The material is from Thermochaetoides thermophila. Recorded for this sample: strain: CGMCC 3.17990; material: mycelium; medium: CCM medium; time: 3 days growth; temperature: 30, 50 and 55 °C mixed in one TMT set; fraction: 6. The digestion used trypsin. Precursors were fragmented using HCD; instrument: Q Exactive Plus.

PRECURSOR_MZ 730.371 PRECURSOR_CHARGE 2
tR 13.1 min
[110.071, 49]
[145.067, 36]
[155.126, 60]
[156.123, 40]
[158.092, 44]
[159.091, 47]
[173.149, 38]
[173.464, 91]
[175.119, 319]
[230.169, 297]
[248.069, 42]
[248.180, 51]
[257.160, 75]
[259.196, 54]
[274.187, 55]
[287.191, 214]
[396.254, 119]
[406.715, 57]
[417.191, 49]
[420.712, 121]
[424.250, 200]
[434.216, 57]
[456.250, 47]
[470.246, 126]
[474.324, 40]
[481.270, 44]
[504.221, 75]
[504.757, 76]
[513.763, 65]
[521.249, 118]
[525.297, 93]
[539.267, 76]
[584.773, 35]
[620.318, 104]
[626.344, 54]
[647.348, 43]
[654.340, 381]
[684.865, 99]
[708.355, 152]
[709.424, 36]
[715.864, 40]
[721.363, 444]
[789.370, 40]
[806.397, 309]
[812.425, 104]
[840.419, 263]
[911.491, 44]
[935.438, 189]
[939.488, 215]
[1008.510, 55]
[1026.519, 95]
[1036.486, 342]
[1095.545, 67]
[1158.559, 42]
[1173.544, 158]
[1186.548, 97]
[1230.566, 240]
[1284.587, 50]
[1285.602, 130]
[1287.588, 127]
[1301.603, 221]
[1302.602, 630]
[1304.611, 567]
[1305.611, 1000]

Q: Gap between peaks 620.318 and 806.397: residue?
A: A difference of 186.079 is observed; it matches tryptophan (W), residue mass 186.079.

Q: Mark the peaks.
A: Imm-H (110.071), y1-NH3 (158.092), Imm-W (159.091), y1 (175.119), cleaved tag (230.169), int(SC[Carbamidomethyl]) (248.069), y2-NH3 (257.160), a1 (259.196), y2 (274.187), b1 (287.191), a2 (396.254), y3-NH3 (417.191), b5++ (420.712), b2 (424.250), y3 (434.216), b6++ (470.246), y4-NH3 (504.221), b7-H2O++ (504.757), b7++ (513.763), y4 (521.249), b3 (525.297), b8-H2O++ (584.773), y5 (620.318), a4 (626.344), b4 (654.340), prec-H2O++ (721.363), y6-NH3 (789.370), y6 (806.397), a5 (812.425), b5 (840.419), a6 (911.491), y7 (935.438), b6 (939.488), b7-H2O (1008.510), b7 (1026.519), y8 (1036.486), a8 (1158.559), y9 (1173.544), b8 (1186.548)

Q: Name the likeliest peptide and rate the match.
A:
1. [TMT6plex]-GHTEWVSC[Carbamidomethyl]VR	99%